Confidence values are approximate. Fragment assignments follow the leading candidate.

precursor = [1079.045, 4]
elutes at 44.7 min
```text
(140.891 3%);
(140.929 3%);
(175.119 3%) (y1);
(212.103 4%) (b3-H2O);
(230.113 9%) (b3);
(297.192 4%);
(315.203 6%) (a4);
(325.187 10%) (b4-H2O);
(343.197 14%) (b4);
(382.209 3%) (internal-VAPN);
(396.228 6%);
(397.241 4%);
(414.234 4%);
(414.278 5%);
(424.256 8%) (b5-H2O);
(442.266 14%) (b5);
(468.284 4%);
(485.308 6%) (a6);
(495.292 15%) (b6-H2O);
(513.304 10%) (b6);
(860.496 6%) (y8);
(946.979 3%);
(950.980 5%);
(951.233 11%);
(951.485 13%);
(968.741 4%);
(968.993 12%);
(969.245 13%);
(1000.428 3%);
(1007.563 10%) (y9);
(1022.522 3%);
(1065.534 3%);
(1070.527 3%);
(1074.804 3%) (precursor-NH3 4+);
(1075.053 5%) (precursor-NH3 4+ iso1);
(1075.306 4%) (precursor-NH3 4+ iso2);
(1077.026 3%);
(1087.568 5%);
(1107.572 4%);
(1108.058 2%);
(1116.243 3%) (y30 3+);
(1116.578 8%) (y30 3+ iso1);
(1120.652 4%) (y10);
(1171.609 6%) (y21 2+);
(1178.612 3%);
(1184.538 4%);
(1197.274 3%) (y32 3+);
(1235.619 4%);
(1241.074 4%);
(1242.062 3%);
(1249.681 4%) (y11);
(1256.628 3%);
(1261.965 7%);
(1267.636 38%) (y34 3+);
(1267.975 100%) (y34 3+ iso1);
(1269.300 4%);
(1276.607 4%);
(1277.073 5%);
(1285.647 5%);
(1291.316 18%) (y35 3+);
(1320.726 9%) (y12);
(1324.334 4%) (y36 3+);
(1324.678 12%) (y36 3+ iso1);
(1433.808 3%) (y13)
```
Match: AGTLVAPNGWSPEHGPREDGVMHDQQLIAELFSNTIKAAR (45%) or AGTLVAPNGWSPEHGPREDGVMHDQQIIAELFSNTIKAAR (45%)
Leucine and isoleucine cannot be told apart here.
Neutral mass: 4312.151 Da

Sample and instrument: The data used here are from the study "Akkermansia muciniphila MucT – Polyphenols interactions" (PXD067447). The sample derives from Akkermansia muciniphila ATCC BAA-835. Cell pellets lysed by sonication in Tris buffer, proteins reduced, alkylated and trypsin digested; peptides analysed by nanoLC-MS/MS on an nLC1000 with an Orbitrap Exploris 480. Sample details: strain: MucT (ATCC BAA-835); material: cells; medium: basal medium; treatment: vehicle control; time: 21 h. Protease: trypsin. Note that the data were acquired on Orbitrap Exploris 480 with HCD fragmentation.